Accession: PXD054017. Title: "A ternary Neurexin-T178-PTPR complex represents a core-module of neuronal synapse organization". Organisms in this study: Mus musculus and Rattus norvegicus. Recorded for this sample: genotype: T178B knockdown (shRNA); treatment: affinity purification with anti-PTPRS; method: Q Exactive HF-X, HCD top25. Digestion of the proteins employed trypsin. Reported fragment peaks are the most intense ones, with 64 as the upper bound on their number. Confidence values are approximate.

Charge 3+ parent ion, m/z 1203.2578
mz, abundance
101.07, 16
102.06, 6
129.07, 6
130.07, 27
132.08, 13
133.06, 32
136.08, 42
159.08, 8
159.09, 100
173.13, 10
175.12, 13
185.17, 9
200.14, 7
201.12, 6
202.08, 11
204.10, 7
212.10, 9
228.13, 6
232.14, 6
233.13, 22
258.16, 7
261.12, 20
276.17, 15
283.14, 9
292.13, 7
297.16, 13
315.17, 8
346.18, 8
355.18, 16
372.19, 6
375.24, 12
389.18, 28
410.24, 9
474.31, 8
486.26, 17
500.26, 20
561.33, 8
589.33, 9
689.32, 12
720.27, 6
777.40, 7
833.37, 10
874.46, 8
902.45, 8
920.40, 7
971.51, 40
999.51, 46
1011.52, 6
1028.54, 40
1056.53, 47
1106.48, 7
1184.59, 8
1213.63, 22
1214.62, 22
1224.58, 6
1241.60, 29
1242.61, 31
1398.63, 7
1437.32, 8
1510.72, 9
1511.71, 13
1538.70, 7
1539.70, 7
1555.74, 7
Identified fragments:
m/z 175.12: y1
m/z 276.17: y2
m/z 375.24: y3
m/z 474.31: y4
m/z 561.33: y5
m/z 902.45: y8
m/z 999.51: y9
m/z 500.26: y9^2
m/z 1056.53: y10
m/z 1184.59: y11
m/z 1241.60: y12
m/z 1555.74: y15
m/z 1510.72: b14
m/z 258.16: y2-H2O
m/z 1224.58: y12-NH3
m/z 346.18: b3-H2O
m/z 228.13: internal IGG
m/z 283.14: internal QGP
m/z 297.16: internal NSI-H2O
m/z 315.17: internal NSI
m/z 372.19: internal SAVN
m/z 101.07: imm. Q
m/z 102.06: imm. E
m/z 136.08: imm. Y
m/z 159.09: imm. W
m/z 1242.61: y12 M+1
Sequences that fit:
- YSIGGLSPNSEYEIWVSAVNSIGQGPPS(fo)ESVVTR [15%]
- YSIGGLSPNSEYEIWVSAVNSIGQGPPSES(fo)VVTR [15%]
Too few site-determining ions to place the modification firmly.